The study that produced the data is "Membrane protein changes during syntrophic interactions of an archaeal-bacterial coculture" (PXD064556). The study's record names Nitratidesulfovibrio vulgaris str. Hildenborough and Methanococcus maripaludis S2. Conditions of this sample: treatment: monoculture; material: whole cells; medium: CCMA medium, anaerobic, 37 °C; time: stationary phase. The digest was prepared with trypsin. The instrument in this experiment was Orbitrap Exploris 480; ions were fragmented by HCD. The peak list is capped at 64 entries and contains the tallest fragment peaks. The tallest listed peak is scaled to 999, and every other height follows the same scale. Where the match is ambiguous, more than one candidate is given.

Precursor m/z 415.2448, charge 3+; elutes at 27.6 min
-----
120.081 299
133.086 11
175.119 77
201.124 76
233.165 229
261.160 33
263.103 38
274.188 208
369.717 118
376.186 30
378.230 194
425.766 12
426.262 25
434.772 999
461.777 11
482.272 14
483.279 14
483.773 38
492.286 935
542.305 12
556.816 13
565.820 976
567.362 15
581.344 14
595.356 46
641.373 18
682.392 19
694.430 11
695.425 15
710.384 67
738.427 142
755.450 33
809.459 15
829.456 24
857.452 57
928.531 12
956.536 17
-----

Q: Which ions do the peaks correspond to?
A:
y1: 175.119
y2: 274.188
y6: 755.450
y6²⁺: 378.230
y7²⁺: 434.772
y8²⁺: 492.286
y9²⁺: 565.820
b2: 261.160
b3: 376.186
y4-NH3: 542.305
y5-NH3: 641.373
y6-NH3: 738.427
y6-NH3²⁺: 369.717
y7-H2O²⁺: 425.766
y7-NH3²⁺: 426.262
y8-H2O²⁺: 483.279
y8-NH3²⁺: 483.773
y9-H2O²⁺: 556.816
a2: 233.165
internal FD: 263.103
internal PVRE: 482.272
internal PVREV: 581.344
imm. F: 120.081

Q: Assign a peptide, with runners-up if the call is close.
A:
- LFDIPVREVR (0.99)